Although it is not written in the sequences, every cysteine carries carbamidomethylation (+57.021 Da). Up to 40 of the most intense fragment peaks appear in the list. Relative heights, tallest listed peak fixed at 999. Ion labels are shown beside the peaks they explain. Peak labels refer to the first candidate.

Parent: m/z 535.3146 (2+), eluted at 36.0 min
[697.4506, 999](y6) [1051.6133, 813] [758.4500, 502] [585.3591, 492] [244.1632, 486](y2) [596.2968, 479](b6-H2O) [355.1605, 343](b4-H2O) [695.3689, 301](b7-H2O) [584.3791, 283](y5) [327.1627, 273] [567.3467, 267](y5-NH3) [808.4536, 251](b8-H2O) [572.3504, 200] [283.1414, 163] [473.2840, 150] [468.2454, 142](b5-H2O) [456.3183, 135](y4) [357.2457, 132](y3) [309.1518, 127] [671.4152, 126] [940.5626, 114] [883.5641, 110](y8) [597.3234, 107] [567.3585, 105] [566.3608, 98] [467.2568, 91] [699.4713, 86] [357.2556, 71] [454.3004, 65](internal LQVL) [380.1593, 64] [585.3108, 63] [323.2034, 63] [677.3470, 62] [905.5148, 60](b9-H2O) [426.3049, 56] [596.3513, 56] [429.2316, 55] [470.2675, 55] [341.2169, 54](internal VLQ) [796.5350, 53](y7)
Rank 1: Q[Deamidated]GSVLQVLPK
Reliability: 98%
Competing matches: -
Mods: deamidation on Q1
Molecular formula: C48H84N12O15
Explained intensity: 51%
Cleavages seen: 7 of 9
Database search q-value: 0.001
Protein: Large ribosomal subunit protein uL24 (rplX, B8H4E5)
Protein positions: 22-31
Organism: Caulobacter vibrioides
Measured neutral mass: 1068.615 Da

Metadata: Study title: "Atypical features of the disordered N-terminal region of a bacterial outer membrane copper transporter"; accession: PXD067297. Species sampled: Caulobacter vibrioides NA1000. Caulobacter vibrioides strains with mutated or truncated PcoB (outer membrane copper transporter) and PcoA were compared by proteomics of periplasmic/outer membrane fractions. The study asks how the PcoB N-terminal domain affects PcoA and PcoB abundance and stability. Protein digestion was performed with trypsin. The mass spectrometer used for acquisition was timsTOF Pro.